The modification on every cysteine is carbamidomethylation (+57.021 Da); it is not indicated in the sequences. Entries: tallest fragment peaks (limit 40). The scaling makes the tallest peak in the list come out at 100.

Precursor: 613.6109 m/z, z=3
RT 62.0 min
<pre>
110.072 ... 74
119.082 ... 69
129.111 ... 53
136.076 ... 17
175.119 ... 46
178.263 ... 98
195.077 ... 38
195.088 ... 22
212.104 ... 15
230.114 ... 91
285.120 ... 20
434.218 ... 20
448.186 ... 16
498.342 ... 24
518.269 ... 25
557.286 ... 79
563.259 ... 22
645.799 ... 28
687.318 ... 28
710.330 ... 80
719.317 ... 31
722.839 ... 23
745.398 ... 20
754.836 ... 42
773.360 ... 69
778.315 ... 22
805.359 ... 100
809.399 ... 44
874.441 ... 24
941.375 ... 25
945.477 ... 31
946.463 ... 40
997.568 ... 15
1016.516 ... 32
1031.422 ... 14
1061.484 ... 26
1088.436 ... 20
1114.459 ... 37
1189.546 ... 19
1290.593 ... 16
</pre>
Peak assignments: 175.12 y1+ | 434.22 y3+ | 563.26 y4+ | 710.33 y5+ | 809.40 y6+ | 946.46 y7+ | 1061.48 y8+ | 1189.55 y9+ | 1290.59 y10+ | 645.80 y10++ | 719.32 y11++ | 754.84 y12++ | 805.36 y13++ | 230.11 b2+ | 687.32 y11-CH4SO++ | 722.84 y12-CH4SO++ | 773.36 y13-CH4SO++ | 212.10 b2-H2O+ | 448.19 internal-QTAM[+15.9949] | 110.07 imm. H
Proposed sequence: TQTAM[+15.9949]TQDHVFEVCR
Probability correct: 99%
Formula: C75H119N23O27S2; Calculated monoisotopic mass: 1837.8087 Da; Error: +1.2 ppm; Intensity explained: 55%; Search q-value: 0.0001; Protein: Probable oxidoreductase protein (RHE_PB00155, Q2K281); Location: 307-321; Organism: Rhizobium etli; Precursor neutral mass: 1837.811 Da

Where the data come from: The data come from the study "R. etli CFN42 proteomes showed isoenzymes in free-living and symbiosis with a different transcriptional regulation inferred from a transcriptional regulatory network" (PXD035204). The specimen is from Rhizobium etli CFN 42. Comparative proteomics of Rhizobium etli CFN42 grown free-living for 6 h in ammonium-succinate minimal medium versus bacteroids isolated from Phaseolus vulgaris nodules at 18 days post-inoculation. Protein profiles were used to identify condition-specific isoenzymes and to infer transcriptional regulatory networks for each state. Sample details: strain: CFN42; material: free-living cells; setting: free-living culture; time: 6 h growth; medium: minimal medium with ammonium chloride and succinate. Protein cleavage by trypsin. Instrument = LTQ; fragmentation = HCD.